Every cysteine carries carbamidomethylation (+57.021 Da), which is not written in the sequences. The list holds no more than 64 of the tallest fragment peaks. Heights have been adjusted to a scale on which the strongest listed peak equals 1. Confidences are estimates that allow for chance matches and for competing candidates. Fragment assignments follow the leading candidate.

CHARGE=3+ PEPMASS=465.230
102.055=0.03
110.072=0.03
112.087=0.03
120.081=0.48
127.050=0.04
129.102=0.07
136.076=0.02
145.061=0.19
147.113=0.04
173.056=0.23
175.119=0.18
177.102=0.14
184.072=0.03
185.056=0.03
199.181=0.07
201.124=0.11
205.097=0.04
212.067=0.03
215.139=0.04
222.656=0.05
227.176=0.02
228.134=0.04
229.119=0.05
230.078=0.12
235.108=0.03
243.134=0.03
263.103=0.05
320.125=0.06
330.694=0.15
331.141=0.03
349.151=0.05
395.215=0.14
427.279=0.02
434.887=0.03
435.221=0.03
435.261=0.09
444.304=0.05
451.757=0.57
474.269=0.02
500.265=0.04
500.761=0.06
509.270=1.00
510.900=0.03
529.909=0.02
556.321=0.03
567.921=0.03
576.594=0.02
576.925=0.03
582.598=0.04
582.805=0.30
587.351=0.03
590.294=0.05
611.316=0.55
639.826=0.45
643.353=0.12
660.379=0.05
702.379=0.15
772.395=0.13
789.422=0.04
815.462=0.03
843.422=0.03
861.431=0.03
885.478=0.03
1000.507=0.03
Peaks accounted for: 102.055: Imm-E, 112.087: Imm-R-NH3, 120.081: Imm-F, 145.061: a_2, 173.056: b_2, 175.119: y_1, 177.102: int(GF-CO), 201.124: int(DL-CO), 205.097: int(GF), 212.067: b_3-H2O, 215.139: int(LE-CO), 222.656: y_3++, 229.119: int(DL), 230.078: b_3, 235.108: int(FD-CO), 243.134: int(LE), 263.103: int(FD), 320.125: int(GFD), 330.694: y_5++, 395.215: y_6++, 427.279: y_3-NH3, 444.304: y_3, 451.757: y_7++, 500.265: y_8-H2O++, 500.761: y_8-NH3++, 509.270: y_8++, 556.321: y_4-NH3, 582.805: y_9++, 611.316: y_10++, 639.826: y_11++, 643.353: y_5-NH3, 660.379: y_5, 772.395: y_6-NH3, 789.422: y_6, 885.478: y_7-NH3, 1000.507: y_8-NH3
Best candidate: N(+0.98)GGFDLESEIRR (0.99)
Modified residues: deamidation on N1; Monoisotopic mass: 1392.6634 Da; Bond coverage: 9 of 11; Observed mass: 1392.668 Da; Order not fixed by the main ion series: S8-E9, I10-R11

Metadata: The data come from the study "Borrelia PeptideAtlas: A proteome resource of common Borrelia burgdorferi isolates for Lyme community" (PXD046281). The origin of the sample is Borreliella burgdorferi. Conditions of this sample: run type: fraction series; strain: B31-5A4; extract: total proteome, high pH reversed-phase fractionation; fraction: fraction 11.